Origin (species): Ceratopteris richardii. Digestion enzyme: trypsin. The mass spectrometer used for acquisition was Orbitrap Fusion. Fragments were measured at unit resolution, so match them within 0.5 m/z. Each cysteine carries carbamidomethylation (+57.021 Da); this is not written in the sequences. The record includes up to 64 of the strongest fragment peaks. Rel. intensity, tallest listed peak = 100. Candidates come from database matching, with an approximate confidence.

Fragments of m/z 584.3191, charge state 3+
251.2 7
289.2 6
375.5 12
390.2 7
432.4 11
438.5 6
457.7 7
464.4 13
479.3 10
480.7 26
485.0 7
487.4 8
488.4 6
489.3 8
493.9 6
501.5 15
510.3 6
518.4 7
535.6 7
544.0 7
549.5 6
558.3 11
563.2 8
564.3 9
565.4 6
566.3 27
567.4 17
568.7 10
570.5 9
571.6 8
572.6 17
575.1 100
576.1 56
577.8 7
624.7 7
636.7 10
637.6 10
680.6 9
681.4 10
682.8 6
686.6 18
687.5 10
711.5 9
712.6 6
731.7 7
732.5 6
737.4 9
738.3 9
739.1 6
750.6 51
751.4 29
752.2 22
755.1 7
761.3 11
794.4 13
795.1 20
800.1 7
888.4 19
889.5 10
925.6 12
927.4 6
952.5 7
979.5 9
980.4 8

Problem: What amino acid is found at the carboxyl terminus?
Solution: K = lysine.

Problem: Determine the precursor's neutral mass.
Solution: The neutral mass is 1749.935 Da, from (m/z − 1.00728) × 3.

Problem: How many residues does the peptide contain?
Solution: 16 residues long.

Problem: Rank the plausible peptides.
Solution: YSEVKPALINM[Oxidation]VTAAK (very strong)

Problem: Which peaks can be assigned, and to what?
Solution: 289.2 y3 | 390.2 y4 | 489.3 y5 | 750.6 y7 | 432.4 y8 2+ | 251.2 b2 | 479.3 b4 | 888.4 b8 | 501.5 b9 2+ | 558.3 b10 2+ | 681.4 b12 2+ | 636.7 y6 or y12 2+ | 686.6 y13 2+ or b6-H2O | 889.5 b8 iso1

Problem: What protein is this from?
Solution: 5-methyltetrahydropteroyltriglutamate--homocysteine S-methyltransferase (KP509_12G086700, A0A8T2TNS2), residues 845 to 860.